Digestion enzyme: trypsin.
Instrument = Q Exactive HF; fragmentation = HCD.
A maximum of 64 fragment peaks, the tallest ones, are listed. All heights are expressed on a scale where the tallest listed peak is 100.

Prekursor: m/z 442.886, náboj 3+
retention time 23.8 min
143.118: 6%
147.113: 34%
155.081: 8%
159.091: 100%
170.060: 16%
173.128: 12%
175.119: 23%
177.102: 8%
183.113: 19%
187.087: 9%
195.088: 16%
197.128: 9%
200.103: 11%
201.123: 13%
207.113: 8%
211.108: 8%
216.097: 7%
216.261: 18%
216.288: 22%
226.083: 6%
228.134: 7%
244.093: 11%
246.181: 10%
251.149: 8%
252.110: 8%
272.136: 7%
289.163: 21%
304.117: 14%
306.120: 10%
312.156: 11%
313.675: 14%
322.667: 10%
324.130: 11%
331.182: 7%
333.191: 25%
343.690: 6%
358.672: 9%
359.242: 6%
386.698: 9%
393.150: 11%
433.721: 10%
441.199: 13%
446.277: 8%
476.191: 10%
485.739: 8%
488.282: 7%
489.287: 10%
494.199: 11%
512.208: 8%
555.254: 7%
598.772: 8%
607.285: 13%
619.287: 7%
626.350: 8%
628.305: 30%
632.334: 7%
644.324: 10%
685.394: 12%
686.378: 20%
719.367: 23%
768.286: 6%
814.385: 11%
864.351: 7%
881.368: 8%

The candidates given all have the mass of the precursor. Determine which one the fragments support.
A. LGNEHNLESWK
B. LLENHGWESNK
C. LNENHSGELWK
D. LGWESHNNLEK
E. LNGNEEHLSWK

It is C, LNENHSGELWK.

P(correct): 99%
Peak labels: 159.091 immonium W, 147.113 y1, 333.191 y2, 719.367 y6, 441.199 b8 2+, 607.285 y10 2+, 598.772 y10-NH3 2+, 485.739 y8 2+, 446.277 y3, 881.368 b8, 211.108 b2-NH3, 864.351 b8-NH3, 632.334 y5, 228.134 b2